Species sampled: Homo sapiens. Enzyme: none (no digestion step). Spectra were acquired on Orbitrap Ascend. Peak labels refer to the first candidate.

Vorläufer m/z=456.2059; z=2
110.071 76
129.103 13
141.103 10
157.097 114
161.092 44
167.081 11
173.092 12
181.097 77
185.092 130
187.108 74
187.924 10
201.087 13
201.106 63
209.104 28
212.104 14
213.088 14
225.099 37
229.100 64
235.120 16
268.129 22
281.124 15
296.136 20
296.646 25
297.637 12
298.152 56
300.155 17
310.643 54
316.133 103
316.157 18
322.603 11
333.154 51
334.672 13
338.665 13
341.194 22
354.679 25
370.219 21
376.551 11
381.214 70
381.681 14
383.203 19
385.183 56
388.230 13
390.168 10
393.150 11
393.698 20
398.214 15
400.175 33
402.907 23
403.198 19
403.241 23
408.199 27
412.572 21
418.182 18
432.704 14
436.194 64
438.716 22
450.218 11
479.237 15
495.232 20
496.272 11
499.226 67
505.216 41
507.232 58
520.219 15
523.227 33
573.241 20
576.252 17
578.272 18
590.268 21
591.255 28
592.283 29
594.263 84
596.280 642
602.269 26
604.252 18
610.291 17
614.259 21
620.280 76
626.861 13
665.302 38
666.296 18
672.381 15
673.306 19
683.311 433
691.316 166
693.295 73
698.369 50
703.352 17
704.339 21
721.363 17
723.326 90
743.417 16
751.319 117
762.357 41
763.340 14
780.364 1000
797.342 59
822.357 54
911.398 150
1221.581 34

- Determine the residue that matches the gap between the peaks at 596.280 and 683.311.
  Between the peaks lies a gap of 87.031, matching serine (S), for which the residue mass is 87.032.

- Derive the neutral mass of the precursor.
  By the relation M = (m/z − 1.00728) × 2, M is 910.397 Da.

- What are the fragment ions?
  161.092 (y2), 298.152 (y3), 385.183 (y4), 499.226 (y5), 596.280 (y6), 683.311 (y7), 780.364 (y8), 229.100 (b2), 316.133 (b3), 614.259 (b6), 751.319 (b7), 822.357 (b8), 578.272 (y6-H2O), 665.302 (y7-H2O), 333.154 (y7-H2O^2+), 762.357 (y8-H2O), 763.340 (y8-NH3), 381.681 (y8-H2O^2+), 201.106 (a2), 723.326 (a7), 911.398 (precursor), 157.097 (internal-PS-CO), 167.081 (internal-PS-H2O), 185.092 (internal-PS), 209.104 (internal-HA), 212.104 (internal-PN), 225.099 (internal-SH), 296.136 (internal-SHA), 436.194 (internal-PNSH), 507.232 (internal-PNSHA), 620.280 (internal-PSPNSH), 110.071 (imm. H)

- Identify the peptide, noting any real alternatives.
  MPSPNSHAA - secure, 99%

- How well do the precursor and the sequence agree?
  The expected m/z is 456.2056, making the error +0.6 ppm.

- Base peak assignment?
  The peak at m/z 780.364 is y8: the last 8 residues (PSPNSHAA), charge 1+.

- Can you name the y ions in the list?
  y2, y3, y4, y5, y6, y7 and y8.

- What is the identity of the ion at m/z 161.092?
  m/z 161.092 is y2: the last 2 residues (AA), charge 1+.